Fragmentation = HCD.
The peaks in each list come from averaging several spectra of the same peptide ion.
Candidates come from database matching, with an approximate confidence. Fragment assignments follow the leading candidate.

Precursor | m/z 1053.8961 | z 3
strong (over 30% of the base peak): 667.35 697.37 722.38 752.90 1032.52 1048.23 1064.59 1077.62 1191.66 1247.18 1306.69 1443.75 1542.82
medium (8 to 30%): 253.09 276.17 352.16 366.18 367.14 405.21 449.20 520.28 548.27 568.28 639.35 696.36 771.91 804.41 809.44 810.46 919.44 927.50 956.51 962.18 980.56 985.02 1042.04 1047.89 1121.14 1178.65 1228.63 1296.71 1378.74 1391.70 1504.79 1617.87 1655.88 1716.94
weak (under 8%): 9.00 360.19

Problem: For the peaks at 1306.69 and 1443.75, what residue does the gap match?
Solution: Gap 137.06: histidine (H), residue mass 137.06.

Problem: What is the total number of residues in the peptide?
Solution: 28 residues in total.

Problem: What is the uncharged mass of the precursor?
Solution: 3158.666 Da, from (m/z − 1.00728) × 3.

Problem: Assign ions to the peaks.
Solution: y11 1077.62; y14 1443.75; y12 1191.66; y23++ 1247.18; y13 1306.69; y20++ 1064.59; b8 1032.52; y14++ 722.38; b12++ 752.90; y7 697.37; precursor-NH3+++ 1048.23; y15 1542.82; b5 667.35; y8 810.46; b6 804.41; y22++ 1178.65; b17++ 1042.04; b11++ 696.36; b7 919.44; b14 1716.94; y21++ 1121.14; b16++ 985.02; b13++ 809.44; y24++ 1296.71; b13 1617.87; y10 980.56; b3 405.21; b12 1504.79; y15++ 771.91; b2 276.17; int(HDI) 366.18; int(HD) 253.09; b4 568.28; y26+++ 962.18; precursor-H2O+++ 1047.89; b11 1391.70; a5 639.35; b15++ 927.50; b10 1228.63; int(VHD) 352.16; int(KEYV) 520.28; int(HDN) 367.14; int(PVY) 360.19

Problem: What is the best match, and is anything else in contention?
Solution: FKEYVHDIPVYLIVHDNPGLLGSGAHLR (confidence 0.99)